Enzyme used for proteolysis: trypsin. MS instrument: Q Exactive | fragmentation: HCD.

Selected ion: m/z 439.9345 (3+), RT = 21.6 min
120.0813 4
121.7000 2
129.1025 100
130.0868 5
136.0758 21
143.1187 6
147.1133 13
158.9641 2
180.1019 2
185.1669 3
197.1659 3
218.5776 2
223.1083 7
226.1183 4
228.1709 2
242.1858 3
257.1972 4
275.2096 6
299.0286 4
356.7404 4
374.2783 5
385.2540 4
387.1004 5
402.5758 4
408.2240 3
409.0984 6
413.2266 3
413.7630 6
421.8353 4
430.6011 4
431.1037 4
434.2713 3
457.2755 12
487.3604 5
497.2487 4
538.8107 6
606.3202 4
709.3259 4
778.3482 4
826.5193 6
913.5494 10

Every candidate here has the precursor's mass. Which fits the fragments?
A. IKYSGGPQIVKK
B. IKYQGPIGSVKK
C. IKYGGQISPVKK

The answer is A. A count of matched b and y ions gives 13 for A, 7 for B and 7 for C.

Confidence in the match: 0.99
Fragment ions: 129.1025 [y1-H2O+] | 130.0868 [y1-NH3+] | 136.0758 [Y immonium] | 147.1133 [y1+] | 242.1858 [b2+] | 257.1972 [y2-H2O+] | 275.2096 [y2+] | 356.7404 [y6++] | 374.2783 [y3+] | 385.2540 [y7++] | 413.7630 [y8++] | 457.2755 [y9++] | 487.3604 [y4+] | 538.8107 [y10++] | 606.3202 [b6+] | 826.5193 [y8+] | 913.5494 [y9+]